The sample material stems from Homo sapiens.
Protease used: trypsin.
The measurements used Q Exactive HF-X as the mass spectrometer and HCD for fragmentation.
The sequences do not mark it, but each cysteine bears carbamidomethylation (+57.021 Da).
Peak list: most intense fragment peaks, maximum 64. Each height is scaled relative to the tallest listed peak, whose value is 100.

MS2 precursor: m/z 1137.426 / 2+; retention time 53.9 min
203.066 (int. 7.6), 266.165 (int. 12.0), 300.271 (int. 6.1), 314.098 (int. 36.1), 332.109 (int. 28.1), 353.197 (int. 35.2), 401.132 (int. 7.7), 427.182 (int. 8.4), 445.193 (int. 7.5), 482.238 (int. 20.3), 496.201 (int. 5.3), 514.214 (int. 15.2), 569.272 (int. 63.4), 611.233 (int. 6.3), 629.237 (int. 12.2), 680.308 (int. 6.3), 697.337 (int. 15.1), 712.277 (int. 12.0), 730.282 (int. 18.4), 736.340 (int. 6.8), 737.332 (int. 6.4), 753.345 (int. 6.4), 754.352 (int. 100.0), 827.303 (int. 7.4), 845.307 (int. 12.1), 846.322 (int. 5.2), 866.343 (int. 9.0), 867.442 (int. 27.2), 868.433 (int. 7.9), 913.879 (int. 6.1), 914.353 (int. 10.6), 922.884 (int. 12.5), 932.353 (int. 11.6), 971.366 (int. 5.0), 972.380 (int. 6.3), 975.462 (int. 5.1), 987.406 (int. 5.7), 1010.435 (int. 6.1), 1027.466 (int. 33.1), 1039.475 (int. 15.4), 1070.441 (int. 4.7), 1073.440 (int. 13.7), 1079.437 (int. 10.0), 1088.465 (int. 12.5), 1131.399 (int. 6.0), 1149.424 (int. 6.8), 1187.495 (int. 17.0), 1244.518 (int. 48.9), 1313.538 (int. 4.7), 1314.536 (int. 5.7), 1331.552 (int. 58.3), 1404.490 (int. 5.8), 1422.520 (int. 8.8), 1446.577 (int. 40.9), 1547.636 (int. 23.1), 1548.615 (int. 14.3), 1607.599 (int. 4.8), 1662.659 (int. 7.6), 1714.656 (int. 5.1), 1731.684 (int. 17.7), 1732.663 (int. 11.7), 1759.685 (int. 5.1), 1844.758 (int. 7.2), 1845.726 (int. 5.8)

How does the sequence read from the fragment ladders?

The precursor is at m/z 1137.426, its charge is 2+, and its neutral mass is 2272.837 Da.

In the y series, reading runs from the C-terminus and begins at water plus a proton (19.018):
y? 266.165: +247.147 = a gap, left open
y? 353.197: +87.032 = S
y? 482.238: +129.041 = E
y? 569.272: +87.034 = S
y? 697.337: +128.065 = Q
y? 754.352: +57.015 = G
y? 867.442: +113.090 = L/I
y? 1027.466: +160.024 = C(+57.02)
y? 1187.495: +160.029 = C(+57.02)
y? 1244.518: +57.023 = G
y? 1331.552: +87.034 = S
y? 1446.577: +115.025 = D
y? 1547.636: +101.059 = T
y? 1662.659: +115.023 = D
Between the last y ion and the whole peptide (MH+): 611.19 = a gap, left open

b series, N-terminal end first, starting from the mass of a proton (1.007):
b2 203.066: +202.059 = possibly A + M, or D + S (order not shown)
b3 332.109: +129.043 = E
b4 445.193: +113.084 = L/I

b 445.193 plus y 1662.659 differs from the neutral mass plus two protons by 167.00 = S(+79.97)

These singly charged ions give only part of the sequence: (202.059 Da)ELS[Phospho]DTDSGCCLGQSES(247.147 Da). Mass does not tell L from I, so L stands for either.

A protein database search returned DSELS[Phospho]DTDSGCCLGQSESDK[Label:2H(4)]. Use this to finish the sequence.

202.059: DS, 202.059 by calculation
247.147: DK[Label:2H(4)], 247.147 by calculation
Whole peptide: calculated 2272.829 Da, measured 2272.837.

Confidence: 99%
Peak annotations:
754.352 → y7
569.272 → y5
1331.552 → y12
1244.518 → y11
1446.577 → y13
314.098 → b3-H2O
353.197 → y3
1027.466 → y9
332.109 → b3
867.442 → y8
1547.636 → y14
482.238 → y4
730.282 → b7-H3PO4
1731.684 → y16-H3PO4
1187.495 → y10
514.214 → b5-H3PO4
697.337 → y6
922.884 → y17-H3PO4++
629.237 → b6-H3PO4
266.165 → y2
932.353 → b9-H3PO4
866.343 → y16-H3PO4++
1422.520 → b13-H3PO4
427.182 → b4-H2O
203.066 → b2
1662.659 → y15
445.193 → b4
1844.758 → y17-H3PO4
736.340 → y7-H2O
737.332 → y7-NH3
680.308 → y6-NH3
1010.435 → y9-NH3
987.406 → y18-H3PO4++
1314.536 → y12-NH3
1607.599 → b15-H3PO4
1313.538 → y12-H2O